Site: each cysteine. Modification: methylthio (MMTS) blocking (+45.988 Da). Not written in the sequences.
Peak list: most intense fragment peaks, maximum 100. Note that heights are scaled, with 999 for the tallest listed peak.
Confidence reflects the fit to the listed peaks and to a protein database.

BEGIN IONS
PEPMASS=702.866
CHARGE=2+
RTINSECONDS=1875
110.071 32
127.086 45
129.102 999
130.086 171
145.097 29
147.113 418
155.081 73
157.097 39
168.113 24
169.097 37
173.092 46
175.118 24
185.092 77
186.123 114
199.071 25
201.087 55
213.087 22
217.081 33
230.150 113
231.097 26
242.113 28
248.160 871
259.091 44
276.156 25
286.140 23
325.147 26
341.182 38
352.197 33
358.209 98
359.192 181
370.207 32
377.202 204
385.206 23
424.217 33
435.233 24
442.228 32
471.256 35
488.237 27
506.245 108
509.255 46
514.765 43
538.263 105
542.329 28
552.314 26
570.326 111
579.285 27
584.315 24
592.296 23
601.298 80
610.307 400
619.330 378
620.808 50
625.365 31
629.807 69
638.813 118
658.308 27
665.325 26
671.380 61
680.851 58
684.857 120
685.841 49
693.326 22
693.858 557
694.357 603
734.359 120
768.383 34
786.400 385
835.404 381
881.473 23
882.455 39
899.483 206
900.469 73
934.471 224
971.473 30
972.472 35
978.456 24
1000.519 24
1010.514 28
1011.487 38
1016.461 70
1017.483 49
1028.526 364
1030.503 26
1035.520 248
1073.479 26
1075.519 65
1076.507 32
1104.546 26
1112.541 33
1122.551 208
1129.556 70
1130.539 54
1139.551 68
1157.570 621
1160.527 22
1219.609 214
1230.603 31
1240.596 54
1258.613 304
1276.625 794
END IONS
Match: KGPSTVTDLEETK
ID confidence: 99%
Elemental formula: C59H101N15O24
Calculated monoisotopic mass: 1403.7144 Da
Intensity explained: 86%
Backbone bonds with an ion: 12 of 12
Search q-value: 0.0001
Protein match: AP-2 complex subunit alpha-2 (Ap2a2, P18484)
Taxon: Rattus norvegicus
Assigned peaks: 127.086 [internal GP-CO]; 129.102 [y1-H2O]; 130.086 [y1-NH3]; 147.113 [y1]; 155.081 [internal GP]; 157.097 [internal PS-CO]; 168.113 [b2-H2O]; 169.097 [b2-NH3]; 185.092 [internal PS]; 186.123 [b2]; 199.071 [internal TD-H2O]; 213.087 [internal ET-H2O]; 217.081 [internal TD]; 230.150 [y2-H2O]; 231.097 [internal ET]; 242.113 [internal GPS]; 248.160 [y2]; 259.091 [internal EE]; 286.140 [internal PST]; 352.197 [b4-H2O]; 359.192 [y3-H2O]; 370.207 [b4]; 377.202 [y3]; 385.206 [internal PSTV]; 471.256 [b5]; 488.237 [y4-H2O]; 506.245 [y4]; 509.255 [y9-H2O^2]; 514.765 [b10^2]; 542.329 [a6]; 552.314 [b6-H2O]; 570.326 [b6]; 579.285 [b11^2]; 601.298 [y11-H2O^2]; 610.307 [y11^2]; 619.330 [y5]; 620.808 [b12-H2O^2]; 629.807 [b12^2]; 638.813 [y12^2]; 693.858 [parent-H2O^2]; 694.357 [parent-NH3^2]; 734.359 [y6]; 768.383 [b8-H2O]; 786.400 [b8]; 835.404 [y7]; 881.473 [b9-H2O]; 882.455 [b9-NH3]; 899.483 [b9]; 934.471 [y8]; 1010.514 [b10-H2O]; 1028.526 [b10]; 1035.520 [y9]; 1104.546 [y10-H2O]; 1122.551 [y10]; 1139.551 [b11-H2O]; 1157.570 [b11]; 1219.609 [y11]; 1240.596 [b12-H2O]; 1258.613 [b12]; 1276.625 [y12]

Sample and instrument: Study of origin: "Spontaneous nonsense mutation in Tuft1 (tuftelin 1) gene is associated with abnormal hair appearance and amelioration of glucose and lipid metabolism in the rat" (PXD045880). Source organism: Rattus norvegicus. Experimental condition: strain: BXH6 recombinant inbred; material: liver; genotype: wild type. The proteins underwent trypsin digestion. The fragmentation method was HCD, and the measurements were made on Orbitrap Exploris 480.